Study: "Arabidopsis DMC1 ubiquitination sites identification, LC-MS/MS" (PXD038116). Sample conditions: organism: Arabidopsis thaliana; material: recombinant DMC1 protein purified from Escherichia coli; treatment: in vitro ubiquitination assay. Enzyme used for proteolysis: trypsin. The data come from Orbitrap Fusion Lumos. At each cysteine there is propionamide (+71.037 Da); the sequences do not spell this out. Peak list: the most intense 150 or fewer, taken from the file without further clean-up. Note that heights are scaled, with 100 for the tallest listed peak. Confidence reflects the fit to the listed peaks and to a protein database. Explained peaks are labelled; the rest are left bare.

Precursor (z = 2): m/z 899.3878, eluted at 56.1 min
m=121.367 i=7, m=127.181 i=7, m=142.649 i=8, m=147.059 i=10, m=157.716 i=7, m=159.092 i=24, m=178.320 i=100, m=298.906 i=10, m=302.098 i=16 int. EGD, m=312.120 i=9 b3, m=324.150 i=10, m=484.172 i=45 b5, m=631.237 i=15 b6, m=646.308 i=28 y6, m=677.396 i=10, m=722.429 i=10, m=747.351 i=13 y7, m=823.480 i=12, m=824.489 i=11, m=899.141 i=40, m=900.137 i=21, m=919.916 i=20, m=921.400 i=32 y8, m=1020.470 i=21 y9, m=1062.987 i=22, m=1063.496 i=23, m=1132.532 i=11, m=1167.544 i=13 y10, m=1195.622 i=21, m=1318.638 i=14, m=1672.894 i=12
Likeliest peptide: (pyro)-QAEGDFFVCTPEEGSK - 90%
Modified residues: cyclisation to pyroglutamate on the N-terminus; Error: +2.6 ppm; Matched intensity: 32%; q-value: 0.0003